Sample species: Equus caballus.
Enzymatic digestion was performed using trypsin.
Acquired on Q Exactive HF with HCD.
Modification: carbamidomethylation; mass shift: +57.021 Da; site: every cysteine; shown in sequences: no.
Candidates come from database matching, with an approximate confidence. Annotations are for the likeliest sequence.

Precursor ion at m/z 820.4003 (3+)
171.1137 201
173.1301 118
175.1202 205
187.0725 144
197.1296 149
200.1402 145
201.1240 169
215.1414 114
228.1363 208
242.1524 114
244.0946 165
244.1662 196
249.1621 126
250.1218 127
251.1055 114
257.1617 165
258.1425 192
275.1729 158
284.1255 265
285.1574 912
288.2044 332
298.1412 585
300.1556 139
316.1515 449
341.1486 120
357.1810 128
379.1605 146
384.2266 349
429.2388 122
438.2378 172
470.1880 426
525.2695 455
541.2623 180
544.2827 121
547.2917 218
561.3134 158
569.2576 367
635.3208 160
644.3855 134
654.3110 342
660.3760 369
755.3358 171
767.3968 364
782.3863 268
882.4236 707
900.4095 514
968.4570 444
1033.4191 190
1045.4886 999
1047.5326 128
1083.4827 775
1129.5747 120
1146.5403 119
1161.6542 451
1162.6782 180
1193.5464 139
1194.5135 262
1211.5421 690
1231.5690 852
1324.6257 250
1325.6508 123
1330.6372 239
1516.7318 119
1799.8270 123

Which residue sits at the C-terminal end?
Lysine, symbol K.

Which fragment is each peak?
1045.4886 [y8], 285.1574 [b3], 1231.5690 [y9], 882.4236 [y7], 900.4095 [y15++], 525.2695 [y4], 470.1880 [int(PGEGE)], 660.3760 [b6], 569.2576 [int(PGEGEV)], 767.3968 [y6], 384.2266 [b4], 654.3110 [y5], 284.1255 [int(PGE)], 1330.6372 [y10], 547.2917 [b5], 228.1363 [int(VQ)], 438.2378 [y3], 244.0946 [int(GEG)], 257.1617 [a3], 275.1729 [y2], 379.1605 [int(SYQ)], 200.1402 [int(VQ-CO)], 187.0725 [int(GE)], 1799.8270 [y15], 341.1486 [int(PGEG)], 251.1055 [int(SY)]

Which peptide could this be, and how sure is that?
GVQVYLPGEGEVWYDIESYQK
Confidence in the match: 99%
Other contenders: n/a
Probable second peptide in the scan: DSLLQDGEFTMDLR [z=2] - 175.1202 [y1], 288.2044 [y2], 316.1515 [b3], 429.2388 [b4], 635.3208 [y5], 782.3863 [y6], 968.4570 [y8], 1083.4827 [y9], 1211.5421 [y10], 1324.6257 [y11]